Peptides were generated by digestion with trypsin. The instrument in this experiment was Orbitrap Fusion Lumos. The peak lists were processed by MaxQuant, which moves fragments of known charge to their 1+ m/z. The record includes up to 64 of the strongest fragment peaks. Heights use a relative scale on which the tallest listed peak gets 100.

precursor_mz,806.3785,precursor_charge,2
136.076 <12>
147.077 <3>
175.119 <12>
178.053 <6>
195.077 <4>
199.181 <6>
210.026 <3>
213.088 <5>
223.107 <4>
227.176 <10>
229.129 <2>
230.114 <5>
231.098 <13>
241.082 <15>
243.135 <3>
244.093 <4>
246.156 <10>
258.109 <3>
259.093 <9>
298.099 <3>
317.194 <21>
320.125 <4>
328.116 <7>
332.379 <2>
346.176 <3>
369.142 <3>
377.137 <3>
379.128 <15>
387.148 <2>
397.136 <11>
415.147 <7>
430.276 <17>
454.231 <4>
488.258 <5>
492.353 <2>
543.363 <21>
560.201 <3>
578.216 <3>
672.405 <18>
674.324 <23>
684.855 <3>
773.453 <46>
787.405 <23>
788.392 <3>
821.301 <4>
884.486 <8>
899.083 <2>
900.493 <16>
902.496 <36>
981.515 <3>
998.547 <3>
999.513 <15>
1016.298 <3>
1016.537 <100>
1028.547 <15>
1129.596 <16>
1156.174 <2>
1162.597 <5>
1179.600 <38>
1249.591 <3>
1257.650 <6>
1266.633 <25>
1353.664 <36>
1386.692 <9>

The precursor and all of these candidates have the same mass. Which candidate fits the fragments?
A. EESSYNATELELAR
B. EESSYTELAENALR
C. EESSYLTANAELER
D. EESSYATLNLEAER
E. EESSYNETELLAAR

Answer: E

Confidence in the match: firm, 99%
Fragment ions: Y immonium 136.076 | y1 175.119 | int. LL-CO 199.181 | int. LL 227.176 | y2-NH3 229.129 | a2 231.098 | b2-H2O 241.082 | int. EL 243.135 | int. NE 244.093 | y2 246.156 | b2 259.093 | y3 317.194 | b3-H2O 328.116 | b4-H2O 415.147 | y4 430.276 | y5 543.363 | b5-H2O 578.216 | y6 672.405 | y7 773.453 | b7-H2O 821.301 | y8-H2O 884.486 | y8 902.496 | y9-NH3 999.513 | y9 1016.537 | y10 1179.600 | y11 1266.633 | y12 1353.664